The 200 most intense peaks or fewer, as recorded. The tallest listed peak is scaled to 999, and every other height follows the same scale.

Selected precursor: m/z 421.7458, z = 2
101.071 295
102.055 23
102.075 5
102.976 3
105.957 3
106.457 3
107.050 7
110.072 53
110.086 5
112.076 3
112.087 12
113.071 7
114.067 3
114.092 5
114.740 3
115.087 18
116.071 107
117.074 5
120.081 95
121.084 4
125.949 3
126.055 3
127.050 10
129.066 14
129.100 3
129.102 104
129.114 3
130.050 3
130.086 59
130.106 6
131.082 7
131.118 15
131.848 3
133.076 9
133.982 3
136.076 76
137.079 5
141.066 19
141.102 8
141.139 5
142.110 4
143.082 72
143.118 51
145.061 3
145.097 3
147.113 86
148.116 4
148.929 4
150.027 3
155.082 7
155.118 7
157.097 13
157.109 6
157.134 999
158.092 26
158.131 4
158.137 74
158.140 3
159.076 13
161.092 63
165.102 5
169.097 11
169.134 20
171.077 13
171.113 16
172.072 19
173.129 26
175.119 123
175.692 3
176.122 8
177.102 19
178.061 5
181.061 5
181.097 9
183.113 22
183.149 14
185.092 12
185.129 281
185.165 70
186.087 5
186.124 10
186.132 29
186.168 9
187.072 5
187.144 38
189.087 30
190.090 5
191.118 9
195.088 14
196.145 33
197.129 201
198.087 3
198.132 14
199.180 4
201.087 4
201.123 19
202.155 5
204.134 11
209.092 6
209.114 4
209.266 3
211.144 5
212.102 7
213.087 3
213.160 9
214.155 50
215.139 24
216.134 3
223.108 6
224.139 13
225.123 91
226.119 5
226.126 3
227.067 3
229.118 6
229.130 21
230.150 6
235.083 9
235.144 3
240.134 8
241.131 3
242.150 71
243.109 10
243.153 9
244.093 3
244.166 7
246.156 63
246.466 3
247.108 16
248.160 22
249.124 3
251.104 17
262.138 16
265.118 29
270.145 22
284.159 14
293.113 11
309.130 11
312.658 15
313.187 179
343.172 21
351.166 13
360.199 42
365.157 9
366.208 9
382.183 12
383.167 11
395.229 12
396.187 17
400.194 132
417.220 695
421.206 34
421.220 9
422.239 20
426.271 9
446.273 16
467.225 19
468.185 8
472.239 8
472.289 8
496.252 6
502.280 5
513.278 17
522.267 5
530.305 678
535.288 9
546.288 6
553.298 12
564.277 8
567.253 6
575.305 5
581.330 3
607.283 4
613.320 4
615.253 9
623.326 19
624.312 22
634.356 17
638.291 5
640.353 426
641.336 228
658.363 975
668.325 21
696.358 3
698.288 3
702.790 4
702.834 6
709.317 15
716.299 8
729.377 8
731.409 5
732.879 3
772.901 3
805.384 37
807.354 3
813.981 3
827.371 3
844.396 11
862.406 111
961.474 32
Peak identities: 175.119 is y1 +R; 246.156 is y2 +A; 360.199 is y3 +N; 417.220 is y4 +G; 209.114 is y4++; 530.305 is y5 +L; 658.363 is y6 +Q; 185.129 is b2 +AI; 313.187 is b3 +Q; 426.271 is b4 +L; 157.109 is y1-H2O; 158.092 is y1-NH3; 229.130 is y2-NH3; 343.172 is y3-NH3; 400.194 is y4-NH3; 513.278 is y5-NH3; 641.336 is y6-NH3; 157.134 is a2; 143.118 is int(LG-CO); 171.113 is int(LG); 172.072 is int(GN); 186.087 is int(NA); 214.155 is int(IQ-CO); 242.150 is int(IQ); 243.109 is int(GNA); 101.071 is Imm-Q; 112.087 is Imm-R-NH3; 129.114 is Imm-R; 102.075 is Imm-Q 13C; 158.137 is a2 13C; 176.122 is y1 13C; 243.153 is int(IQ) 13C
Leading candidate: AIQLGNAR
Conf.: secure
Mods: none
Formula: C35H63N13O11
Calculated mass: 841.4770 Da
Error: +0.1 ppm
Matched intensity: 62%
Bonds covered: 6 of 7
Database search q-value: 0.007
Measured neutral mass: 841.477 Da

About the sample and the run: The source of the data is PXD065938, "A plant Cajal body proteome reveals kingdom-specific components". Source species: Nicotiana benthamiana. Experimental condition: material: leaf; extract: streptavidin-enriched biotinylated proteins; treatment: biotin labelling; method: Q Exactive HF, top7; pooled peak list. enzyme=trypsin. Processing: isotope clusters collapsed and converted to charge 1; other peaks left as measured.